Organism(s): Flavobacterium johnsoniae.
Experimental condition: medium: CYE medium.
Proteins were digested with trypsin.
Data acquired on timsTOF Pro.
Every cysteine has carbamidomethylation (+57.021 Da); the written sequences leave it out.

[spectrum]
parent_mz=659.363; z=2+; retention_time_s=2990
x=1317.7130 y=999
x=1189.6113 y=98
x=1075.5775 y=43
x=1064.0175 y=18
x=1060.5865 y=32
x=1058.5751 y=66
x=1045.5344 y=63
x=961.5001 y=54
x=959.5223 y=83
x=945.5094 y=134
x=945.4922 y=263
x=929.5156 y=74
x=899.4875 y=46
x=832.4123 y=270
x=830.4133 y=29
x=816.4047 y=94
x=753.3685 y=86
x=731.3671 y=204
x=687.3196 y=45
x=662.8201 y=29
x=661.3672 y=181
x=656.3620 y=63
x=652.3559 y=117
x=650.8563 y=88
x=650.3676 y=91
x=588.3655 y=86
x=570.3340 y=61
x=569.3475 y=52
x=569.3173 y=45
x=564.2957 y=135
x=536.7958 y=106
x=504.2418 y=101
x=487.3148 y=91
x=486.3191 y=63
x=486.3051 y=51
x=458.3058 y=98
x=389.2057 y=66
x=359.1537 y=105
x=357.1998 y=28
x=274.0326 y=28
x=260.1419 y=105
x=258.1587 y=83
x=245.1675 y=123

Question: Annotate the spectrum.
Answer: y4 at 504.2418, y6 +LN at 731.3671, y7 +T at 832.4123, y8 +L at 945.4922, y9 +I at 1058.5751, y10 +M at 1189.6113, b2 +KM at 260.1419, b4 +IL at 486.3051, b8 at 929.5156, b5-H2O at 569.3475, b5-NH3 at 570.3340, parent-H2O++ at 650.3676, parent-NH3++ at 650.8563, parent at 1317.7130

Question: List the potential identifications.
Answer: KMILTLNDDVR (secure)

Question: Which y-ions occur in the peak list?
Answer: y4, y6, y7, y8, y9 and y10.

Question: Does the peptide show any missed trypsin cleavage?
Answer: 1; cleavage was missed after K1.

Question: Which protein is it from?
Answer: GTP pyrophosphokinase (SAMN05444388_10639, A0A1M5PTW2), residues 135 to 145 (not unique: other genes encoding it, 1).